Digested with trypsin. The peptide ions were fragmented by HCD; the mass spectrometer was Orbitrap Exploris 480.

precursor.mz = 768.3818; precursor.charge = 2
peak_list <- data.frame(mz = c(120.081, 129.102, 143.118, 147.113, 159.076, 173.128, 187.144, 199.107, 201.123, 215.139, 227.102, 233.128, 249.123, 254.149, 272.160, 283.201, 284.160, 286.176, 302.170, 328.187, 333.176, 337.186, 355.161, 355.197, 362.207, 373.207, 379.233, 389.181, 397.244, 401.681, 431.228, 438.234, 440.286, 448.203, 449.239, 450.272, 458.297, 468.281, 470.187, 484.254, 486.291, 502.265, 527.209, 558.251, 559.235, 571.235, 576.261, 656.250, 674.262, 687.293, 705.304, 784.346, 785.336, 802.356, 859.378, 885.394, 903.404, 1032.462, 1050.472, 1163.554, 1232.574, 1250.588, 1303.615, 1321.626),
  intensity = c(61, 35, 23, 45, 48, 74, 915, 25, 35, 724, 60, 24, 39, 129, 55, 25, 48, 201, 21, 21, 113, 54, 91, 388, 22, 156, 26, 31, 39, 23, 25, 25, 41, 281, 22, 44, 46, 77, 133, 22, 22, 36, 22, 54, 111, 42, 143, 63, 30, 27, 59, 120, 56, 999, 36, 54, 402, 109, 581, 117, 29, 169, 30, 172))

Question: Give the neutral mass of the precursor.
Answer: By the relation M = (m/z − 1.00728) × 2, M is 1534.749 Da.

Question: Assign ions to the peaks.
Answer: 147.11 is y1, 333.18 is y3, 448.20 is y4, 576.26 is y5, 705.30 is y6, 802.36 is y7, 401.68 is y7²⁺, 903.40 is y8, 1050.47 is y9, 1163.55 is y10, 1250.59 is y11, 1321.63 is y12, 215.14 is b2, 286.18 is b3, 373.21 is b4, 486.29 is b5, 129.10 is y1-H2O, 558.25 is y5-H2O, 559.24 is y5-NH3, 687.29 is y6-H2O, 784.35 is y7-H2O, 785.34 is y7-NH3, 885.39 is y8-H2O, 1032.46 is y9-H2O, 1232.57 is y11-H2O, 1303.62 is y12-H2O, 355.20 is b4-H2O, 468.28 is b5-H2O, 187.14 is a2, 458.30 is a5, 159.08 is AS internal, 173.13 is SI-CO internal, 199.11 is TP internal, 201.12 is SI internal, 227.10 is PE internal, 249.12 is FT internal, 254.15 is LAS-H2O internal, 272.16 is LAS internal, 355.16 is PEQ internal, 362.21 is IFT internal, 449.24 is SIFT internal, 470.19 is PEQN(deam) internal, 527.21 is PEQN(deam)G internal, 656.25 is PEQN(deam)GE internal, 120.08 is F immonium

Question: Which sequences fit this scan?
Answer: TLASIFTPEQN(deam)GEK
Confidence: near certain, 99%